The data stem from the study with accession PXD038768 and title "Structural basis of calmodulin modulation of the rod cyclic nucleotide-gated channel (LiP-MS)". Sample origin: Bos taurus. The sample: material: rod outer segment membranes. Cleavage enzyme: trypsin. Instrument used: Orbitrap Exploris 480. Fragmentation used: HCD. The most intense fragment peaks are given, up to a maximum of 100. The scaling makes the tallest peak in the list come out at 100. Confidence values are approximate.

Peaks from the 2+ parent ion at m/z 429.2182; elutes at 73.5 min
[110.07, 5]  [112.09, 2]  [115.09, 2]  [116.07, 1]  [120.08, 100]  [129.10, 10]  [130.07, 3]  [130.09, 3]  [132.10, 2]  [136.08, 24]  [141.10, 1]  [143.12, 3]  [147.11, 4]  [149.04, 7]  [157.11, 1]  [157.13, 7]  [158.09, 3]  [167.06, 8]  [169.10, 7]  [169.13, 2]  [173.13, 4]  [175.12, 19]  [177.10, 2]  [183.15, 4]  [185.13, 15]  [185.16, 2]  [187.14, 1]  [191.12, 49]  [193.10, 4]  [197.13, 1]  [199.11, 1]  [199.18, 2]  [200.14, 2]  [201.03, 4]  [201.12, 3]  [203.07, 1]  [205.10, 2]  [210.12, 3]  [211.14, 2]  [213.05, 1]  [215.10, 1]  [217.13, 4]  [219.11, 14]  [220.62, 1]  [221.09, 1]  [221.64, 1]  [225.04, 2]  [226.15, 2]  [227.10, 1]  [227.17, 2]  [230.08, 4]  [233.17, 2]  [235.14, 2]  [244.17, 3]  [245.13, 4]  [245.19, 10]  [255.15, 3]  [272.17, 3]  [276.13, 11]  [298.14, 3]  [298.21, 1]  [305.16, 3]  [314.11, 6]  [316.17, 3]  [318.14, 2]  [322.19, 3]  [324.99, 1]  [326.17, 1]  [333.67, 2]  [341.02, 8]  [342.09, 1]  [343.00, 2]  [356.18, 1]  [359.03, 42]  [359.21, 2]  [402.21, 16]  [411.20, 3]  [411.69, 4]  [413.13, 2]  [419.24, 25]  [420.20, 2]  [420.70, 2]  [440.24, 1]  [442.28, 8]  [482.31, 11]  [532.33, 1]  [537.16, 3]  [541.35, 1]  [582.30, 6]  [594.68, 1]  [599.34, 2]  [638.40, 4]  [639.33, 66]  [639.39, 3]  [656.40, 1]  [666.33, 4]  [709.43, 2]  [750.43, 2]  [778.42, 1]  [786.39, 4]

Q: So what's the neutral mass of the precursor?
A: That works out to 856.422 Da: (m/z − 1.00728) × 2.

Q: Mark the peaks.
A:
ion	m/z
y1 +R	175.12
y2 +F	322.19
y3 +P	419.24
y4 +Y	582.30
y5 +G	639.33
y6 +F	786.39
b2 +AF	219.11
b3 +G	276.13
y1-18	157.11
y1-17	158.09
y2-17	305.16
y3-17	402.21
a2	191.12
prec-17^2+	420.70
int(FG-28)	177.10
int(GY-28)	193.10
int(FG)	205.10
int(PF-28)	217.13
int(GY)	221.09
int(PF)	245.13
int(GYP)	318.14
imm(R-17)	112.09
imm(F)	120.08
imm(Y)	136.08

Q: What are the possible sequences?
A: AFGYPFR 0.99

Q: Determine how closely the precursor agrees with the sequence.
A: The expected m/z is 429.2189, making the error -1.5 ppm.